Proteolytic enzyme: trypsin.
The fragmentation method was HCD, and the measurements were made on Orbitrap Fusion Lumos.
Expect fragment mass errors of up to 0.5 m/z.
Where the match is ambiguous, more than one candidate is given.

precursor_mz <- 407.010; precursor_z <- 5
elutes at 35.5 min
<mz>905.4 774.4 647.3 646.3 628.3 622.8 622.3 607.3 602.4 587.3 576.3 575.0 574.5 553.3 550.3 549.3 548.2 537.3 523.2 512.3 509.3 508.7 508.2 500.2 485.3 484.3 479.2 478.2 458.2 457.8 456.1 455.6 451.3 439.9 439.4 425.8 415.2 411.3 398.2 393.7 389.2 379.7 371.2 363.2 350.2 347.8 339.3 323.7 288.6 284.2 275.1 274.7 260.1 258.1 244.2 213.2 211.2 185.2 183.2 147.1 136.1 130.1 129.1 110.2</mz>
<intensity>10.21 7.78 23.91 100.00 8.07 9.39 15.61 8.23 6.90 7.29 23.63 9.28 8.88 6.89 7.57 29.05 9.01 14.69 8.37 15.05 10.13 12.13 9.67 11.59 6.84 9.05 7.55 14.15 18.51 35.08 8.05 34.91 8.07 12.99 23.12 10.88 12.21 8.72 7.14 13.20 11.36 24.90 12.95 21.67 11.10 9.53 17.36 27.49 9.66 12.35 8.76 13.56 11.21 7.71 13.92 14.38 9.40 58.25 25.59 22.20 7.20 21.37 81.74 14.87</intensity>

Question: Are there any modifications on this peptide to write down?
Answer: Yes, the peptide carries oxidation on M5.

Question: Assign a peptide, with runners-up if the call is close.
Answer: VLPGM(ox)HHPIQMKPADSEK
Chance of being right: 0.95

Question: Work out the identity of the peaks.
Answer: 147.1: y(1), 363.2: y(3), 478.2: y(4), 549.3: y(5), 275.1: y(5)^2, 646.3: y(6), 323.7: y(6)^2, 774.4: y(7), 905.4: y(8), 622.3: y(11)^2, 213.2: b(2), 129.1: y(1)-18, 258.1: y(2)-18, 628.3: y(6)-18, 185.2: a(2), 110.2: imm. H, 550.3: y(5) 13C, 647.3: y(6) 13C

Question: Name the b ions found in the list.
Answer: b2.

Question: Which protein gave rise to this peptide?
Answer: CUGBP Elav-like family member 1 (CELF1, Q92879), residues 84 to 101.